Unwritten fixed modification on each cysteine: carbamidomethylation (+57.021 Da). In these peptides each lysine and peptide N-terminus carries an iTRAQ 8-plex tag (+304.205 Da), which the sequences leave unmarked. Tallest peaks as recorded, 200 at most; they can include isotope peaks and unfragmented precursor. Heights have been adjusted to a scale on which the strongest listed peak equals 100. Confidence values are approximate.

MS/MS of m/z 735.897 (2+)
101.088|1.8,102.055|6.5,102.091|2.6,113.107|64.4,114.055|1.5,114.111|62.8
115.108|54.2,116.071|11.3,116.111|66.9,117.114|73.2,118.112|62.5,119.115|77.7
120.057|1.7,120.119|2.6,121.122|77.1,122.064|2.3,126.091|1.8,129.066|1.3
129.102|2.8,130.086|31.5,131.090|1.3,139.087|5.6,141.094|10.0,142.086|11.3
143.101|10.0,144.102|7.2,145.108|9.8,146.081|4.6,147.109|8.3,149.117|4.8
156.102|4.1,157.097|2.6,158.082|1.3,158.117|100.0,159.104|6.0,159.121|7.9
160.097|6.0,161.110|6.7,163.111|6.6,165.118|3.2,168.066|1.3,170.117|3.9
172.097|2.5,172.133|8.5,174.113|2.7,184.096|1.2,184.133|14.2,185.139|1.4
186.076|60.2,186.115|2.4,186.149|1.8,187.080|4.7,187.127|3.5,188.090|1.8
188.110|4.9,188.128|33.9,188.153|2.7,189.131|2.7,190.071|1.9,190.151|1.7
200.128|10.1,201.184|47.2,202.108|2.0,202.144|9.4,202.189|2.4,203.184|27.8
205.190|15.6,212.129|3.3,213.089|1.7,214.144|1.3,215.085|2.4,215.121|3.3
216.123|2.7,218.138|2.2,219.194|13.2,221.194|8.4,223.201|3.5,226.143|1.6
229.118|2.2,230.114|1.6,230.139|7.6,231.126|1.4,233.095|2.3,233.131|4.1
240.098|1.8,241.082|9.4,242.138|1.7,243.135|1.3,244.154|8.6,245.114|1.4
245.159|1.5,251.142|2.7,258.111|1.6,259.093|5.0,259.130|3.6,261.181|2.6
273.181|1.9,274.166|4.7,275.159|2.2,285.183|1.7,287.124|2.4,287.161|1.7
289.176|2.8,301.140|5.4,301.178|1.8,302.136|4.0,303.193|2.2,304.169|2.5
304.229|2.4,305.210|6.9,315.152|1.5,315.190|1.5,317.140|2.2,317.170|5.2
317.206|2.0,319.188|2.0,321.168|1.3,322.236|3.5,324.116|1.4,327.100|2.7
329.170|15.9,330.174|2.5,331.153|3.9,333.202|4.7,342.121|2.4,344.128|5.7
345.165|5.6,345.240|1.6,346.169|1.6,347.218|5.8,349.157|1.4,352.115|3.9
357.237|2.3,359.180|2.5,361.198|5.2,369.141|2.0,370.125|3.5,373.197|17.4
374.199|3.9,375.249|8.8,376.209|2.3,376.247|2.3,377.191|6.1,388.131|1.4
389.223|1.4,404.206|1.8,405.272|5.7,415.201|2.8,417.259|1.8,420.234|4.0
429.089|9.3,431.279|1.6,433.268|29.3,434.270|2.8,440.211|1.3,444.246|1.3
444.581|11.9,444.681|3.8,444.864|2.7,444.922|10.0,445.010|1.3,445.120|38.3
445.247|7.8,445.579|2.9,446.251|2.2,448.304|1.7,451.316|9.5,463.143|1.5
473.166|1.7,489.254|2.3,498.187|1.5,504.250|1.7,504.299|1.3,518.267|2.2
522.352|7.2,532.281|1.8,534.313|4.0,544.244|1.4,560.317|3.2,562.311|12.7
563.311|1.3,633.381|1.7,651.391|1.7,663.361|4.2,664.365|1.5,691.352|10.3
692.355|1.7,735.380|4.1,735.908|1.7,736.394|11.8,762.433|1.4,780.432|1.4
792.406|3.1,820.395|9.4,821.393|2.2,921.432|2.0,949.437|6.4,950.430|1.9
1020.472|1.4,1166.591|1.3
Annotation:
119.115 → reporter ion
121.122 → reporter ion
117.114 → reporter ion
116.111 → reporter ion
113.107 → reporter ion
114.111 → reporter ion
118.112 → reporter ion
115.108 → reporter ion
433.268 → b1
562.311 → b2
691.352 → b3
451.316 → y1
820.395 → b4
522.352 → y2
305.210 → cleaved tag
102.055 → Imm-E
949.437 → b5
405.272 → a1
663.361 → a3
534.313 → a2
792.406 → a4
434.270 → b1 isotope
120.119 → reporter ion
821.393 → b4 isotope
921.432 → a5
950.430 → b5 isotope
633.381 → y3-H2O
651.391 → y3
692.355 → b3 isotope
664.365 → a3 isotope
780.432 → y4
762.433 → y4-H2O
1020.472 → b6
563.311 → b2 isotope
Best match: QEEEEAK (0.90)
Mods: only the fixed ones
Share of listed intensity explained: 41%
Cleavages seen: 6 of 6
Order taken from the database: none

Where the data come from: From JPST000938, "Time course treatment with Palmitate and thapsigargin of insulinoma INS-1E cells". Species of origin: Rattus rattus. Sample details: material: INS-1E insulinoma cells; strain: INS-1E. Enzyme used for proteolysis: trypsin. MS instrument: LTQ Orbitrap Velos | fragmentation: HCD.